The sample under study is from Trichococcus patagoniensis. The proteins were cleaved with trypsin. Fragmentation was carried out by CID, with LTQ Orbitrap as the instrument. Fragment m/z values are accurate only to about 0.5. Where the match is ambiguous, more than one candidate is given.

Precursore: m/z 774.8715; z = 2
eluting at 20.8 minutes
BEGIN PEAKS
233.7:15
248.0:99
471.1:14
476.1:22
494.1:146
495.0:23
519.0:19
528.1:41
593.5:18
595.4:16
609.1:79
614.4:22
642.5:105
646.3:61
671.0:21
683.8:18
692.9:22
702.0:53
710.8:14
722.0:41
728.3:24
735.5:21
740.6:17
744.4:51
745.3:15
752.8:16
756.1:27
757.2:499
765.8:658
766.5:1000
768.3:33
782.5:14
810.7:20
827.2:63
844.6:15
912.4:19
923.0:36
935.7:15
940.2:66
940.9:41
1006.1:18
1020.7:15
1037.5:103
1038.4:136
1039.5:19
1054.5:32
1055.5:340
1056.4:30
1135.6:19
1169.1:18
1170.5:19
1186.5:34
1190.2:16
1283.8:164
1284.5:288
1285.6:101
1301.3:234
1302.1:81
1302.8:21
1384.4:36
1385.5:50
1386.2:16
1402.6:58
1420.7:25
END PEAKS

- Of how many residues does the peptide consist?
  It contains 14 residues.

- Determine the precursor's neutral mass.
  It comes to 1547.728 Da, via (m/z − 1.00728) × 2.

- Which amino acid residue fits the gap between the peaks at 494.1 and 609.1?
  Difference 115.0, in line with aspartate (D) (residue mass 115.0).

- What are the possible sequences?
  QEREAGGVLDMDTK (99%)

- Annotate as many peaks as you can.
  248.0 (y2); 476.1 (y4-H2O); 494.1 (y4); 495.0 (y4 isotope); 609.1 (y5); 646.3 (y12^2); 728.3 (b7); 765.8 (precursor-H2O^2); 827.2 (b8); 940.2 (b9); 1037.5 (b10-H2O); 1038.4 (b10-NH3); 1039.5 (b10-NH3 isotope); 1055.5 (b10); 1056.4 (b10 isotope); 1186.5 (b11); 1284.5 (b12-NH3); 1285.6 (b12-NH3 isotope); 1301.3 (b12); 1384.4 (b13-H2O); 1385.5 (b13-NH3); 1420.7 (y13)

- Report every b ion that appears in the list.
  b7, b8, b9, b10, b11 and b12.

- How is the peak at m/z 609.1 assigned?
  mz=609.1; ion=y5; description=the last 5 residues (DMDTK), charge 1+

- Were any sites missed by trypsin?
  Missed sites: 1, after R3.